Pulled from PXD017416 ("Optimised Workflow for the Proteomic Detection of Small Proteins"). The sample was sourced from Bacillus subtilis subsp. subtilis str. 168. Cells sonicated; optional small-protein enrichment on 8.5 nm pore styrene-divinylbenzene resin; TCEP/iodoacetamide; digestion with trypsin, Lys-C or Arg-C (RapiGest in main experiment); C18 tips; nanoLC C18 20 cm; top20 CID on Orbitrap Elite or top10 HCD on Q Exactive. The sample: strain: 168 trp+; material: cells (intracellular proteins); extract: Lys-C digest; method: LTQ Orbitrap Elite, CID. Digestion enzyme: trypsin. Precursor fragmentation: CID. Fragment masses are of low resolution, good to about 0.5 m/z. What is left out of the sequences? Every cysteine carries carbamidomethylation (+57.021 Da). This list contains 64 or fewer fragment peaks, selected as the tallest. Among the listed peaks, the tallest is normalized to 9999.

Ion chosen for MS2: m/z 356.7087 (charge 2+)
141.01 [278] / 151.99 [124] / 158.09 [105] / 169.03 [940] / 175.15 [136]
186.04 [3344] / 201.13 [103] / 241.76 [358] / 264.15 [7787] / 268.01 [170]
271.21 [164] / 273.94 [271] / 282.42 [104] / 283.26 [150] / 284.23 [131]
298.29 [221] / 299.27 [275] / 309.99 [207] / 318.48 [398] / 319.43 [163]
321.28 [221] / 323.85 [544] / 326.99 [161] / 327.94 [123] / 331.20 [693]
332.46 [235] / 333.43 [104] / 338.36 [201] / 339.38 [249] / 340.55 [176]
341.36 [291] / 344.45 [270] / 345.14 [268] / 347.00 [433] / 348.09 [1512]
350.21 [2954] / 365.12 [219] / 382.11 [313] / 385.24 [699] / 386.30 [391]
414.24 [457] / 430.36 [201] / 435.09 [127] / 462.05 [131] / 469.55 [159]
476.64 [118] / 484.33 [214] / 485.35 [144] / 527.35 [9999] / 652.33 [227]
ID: ANPVGVR
Probability: 99%
Mods: none; Calculated mass: 711.4028 Da; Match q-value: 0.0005; Measured neutral mass: 711.403 Da
Matched peaks:
- y3, 331.20
- y4, 430.36
- y5, 527.35
- y5^2+, 264.15
- y6^2+, 321.28
- b2, 186.04
- b4, 382.11
- b2-17, 169.03
- b4-17, 365.12